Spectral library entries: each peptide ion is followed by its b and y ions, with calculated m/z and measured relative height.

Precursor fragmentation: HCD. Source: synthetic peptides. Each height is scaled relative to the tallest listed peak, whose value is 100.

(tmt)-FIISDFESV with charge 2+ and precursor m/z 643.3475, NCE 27
205.118[100] "y2"
805.466[99] "b5"
1081.577[66] "b7"
952.534[48] "b6"
603.407[30] "b3"
490.323[16] "b2"
118.086[14] "y1"
690.439[14] "b4"
334.161[6] "y3"
1168.609[4] "b8"
377.239[3] "b1"

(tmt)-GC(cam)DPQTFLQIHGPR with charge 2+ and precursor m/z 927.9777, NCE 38
562.249[100] "b3"
1293.706[52] "y11"
175.119[15] "y1"
329.193[12] "y3"
466.252[12] "y4"
287.192[9] "b1"
447.222[8] "b2"
1035.477[7] "b7"
1148.561[6] "b8"
272.172[5] "y2"
579.336[5] "y5"
787.361[5] "b5"
888.408[5] "b6"
1068.595[4] "y9"
707.395[3] "y6"
820.479[3] "y7"
967.547[3] "y8"

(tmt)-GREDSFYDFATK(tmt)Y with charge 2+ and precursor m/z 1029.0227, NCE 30
687.362[100] "b4"
858.492[72] "y5"
1199.553[60] "b8"
938.486[40] "b12++"
1370.683[27] "y9"
640.387[22] "y3"
539.339[21] "y2"
711.424[13] "y4"
572.335[11] "b3"
973.519[7] "y6"
443.293[5] "b2"
921.463[4] "b6"
1346.621[3] "b9"

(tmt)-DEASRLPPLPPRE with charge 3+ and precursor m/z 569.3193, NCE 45
394.709[100] "b5++"
345.197[66] "b1"
451.251[59] "b6++"
498.267[55] "y4"
545.277[42] "b3"
474.240[41] "b2"
708.404[38] "y6"
805.457[38] "y7"
604.845[31] "b9++"
548.303[30] "b8++"
632.309[23] "b4"
616.859[15] "y11++"
499.777[14] "b7++"
401.214[12] "y3"
148.060[11] "y1"
681.380[11] "y12++"
611.351[10] "y5"
918.541[9] "y8"
403.232[8] "y7++"
249.637[5] "y4++"
304.162[5] "y2"
653.372[5] "b10++"
537.825[3] "y9++"
354.706[2] "y6++"
581.341[2] "y10++"
701.898[2] "b11++"

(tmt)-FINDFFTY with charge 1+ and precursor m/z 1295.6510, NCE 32
719.393[100] "b4"
866.461[40] "b5"
377.239[30] "b1"
1013.529[30] "b6"
490.323[19] "b2"
604.366[13] "b3"
1114.577[12] "b7"

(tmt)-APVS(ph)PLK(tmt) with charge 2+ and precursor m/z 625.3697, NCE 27
586.413[100] "y3"
301.207[57] "b1"
376.276[17] "y1"
475.270[17] "y6++"
949.532[11] "y6"
497.328[4] "b3"
664.327[4] "b4"
874.464[3] "b6"
398.260[1] "b2"
753.411[1] "y4"

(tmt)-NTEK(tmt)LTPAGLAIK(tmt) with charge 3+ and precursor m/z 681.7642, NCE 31
573.350[100] "b6++"
898.592[51] "y7"
522.826[22] "b5++"
657.395[19] "b8++"
777.966[19] "b11++"
742.448[18] "b10++"
376.276[17] "y1"
560.397[17] "y3"
730.502[14] "y5"
685.906[13] "b9++"
489.360[12] "y2"
449.800[9] "y7++"
834.508[9] "b12++"
466.284[8] "b4++"
999.640[8] "y8"
1145.693[7] "b6"
735.495[6] "y10++"
801.540[5] "y6"
850.540[5] "y12++"
673.481[4] "y4"
344.213[3] "b1"
1044.645[3] "b5"
445.261[2] "b2"
500.324[2] "y8++"
621.877[2] "b7++"
800.016[2] "y11++"
1112.724[2] "y9"

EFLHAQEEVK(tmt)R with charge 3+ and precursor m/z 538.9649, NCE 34
544.817[100] "y7++"
613.346[75] "y8++"
669.888[32] "y9++"
509.298[18] "y6++"
175.119[14] "y1"
277.118[14] "b2"
380.748[7] "y4++"
720.888[7] "b10++"
316.226[6] "y3++"
445.269[4] "y5++"
743.422[2] "y10++"

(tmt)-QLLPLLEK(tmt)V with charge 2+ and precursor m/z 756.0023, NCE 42
358.229[100] "b1"
471.313[92] "b2"
584.397[54] "b3"
927.608[40] "y6"
475.344[25] "y2"
604.387[17] "y3"
717.471[14] "y4"
359.239[8] "y4++"
794.534[8] "b5"
1040.692[6] "y7"
830.555[5] "y5"
681.450[3] "b4"
907.618[3] "b6"
1036.660[3] "b7"
1153.776[3] "y8"
697.463[2] "b8++"

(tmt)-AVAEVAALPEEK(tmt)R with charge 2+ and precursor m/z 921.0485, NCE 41
301.207[100] "b1"
600.355[75] "b4"
175.119[49] "y1"
400.276[49] "b2"
841.498[43] "b7"
770.461[42] "b6"
532.377[39] "y2"
471.313[38] "b3"
699.424[32] "b5"
887.515[31] "y5"
1142.673[18] "y8"
661.419[17] "y3"
954.582[14] "b8"
1241.741[12] "y9"
1441.821[11] "y11"
1071.636[8] "y7"

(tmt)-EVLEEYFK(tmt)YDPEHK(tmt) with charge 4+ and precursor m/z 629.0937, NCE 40
376.276[100] "y1"
257.171[84] "y2++"
513.335[75] "y2"
887.969[66] "b10++"
829.450[61] "b5"
458.281[54] "b2"
700.408[53] "b4"
739.430[53] "y4"
571.365[45] "b3"
359.213[36] "b1"
830.455[30] "b9++"
748.924[29] "b8++"
370.219[28] "y4++"
992.514[21] "b6"
642.377[17] "y3"
761.427[13] "y8++"
1139.582[8] "b7"
321.692[6] "y3++"
854.457[6] "y5"
687.893[5] "y7++"
1001.016[5] "b12++"
842.959[4] "y9++"
1017.520[4] "y6"
427.732[2] "y5++"

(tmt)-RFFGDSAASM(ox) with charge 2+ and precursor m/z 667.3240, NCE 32
426.732[100] "b5++"
541.285[81] "b8++"
505.766[57] "b7++"
1081.563[55] "b8"
166.053[51] "y1"
584.801[47] "b9++"
253.085[43] "y2"
852.457[37] "b5"
1010.526[34] "b7"
470.248[23] "b6++"
1168.595[19] "b9"
939.489[18] "b6"
386.271[5] "b1"
680.408[5] "b3"
324.122[4] "y3"

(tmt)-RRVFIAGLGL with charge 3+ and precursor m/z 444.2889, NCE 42
132.102[100] "y1"
515.330[81] "b7++"
189.123[50] "y2"
486.819[40] "b6++"
394.758[25] "b4++"
451.300[19] "b5++"
271.690[7] "b2++"
571.872[6] "b8++"
1029.652[5] "b7"
321.224[4] "b3++"
600.382[3] "b9++"
788.509[3] "b4"
542.372[2] "b2"
901.593[1] "b5"
972.630[1] "b6"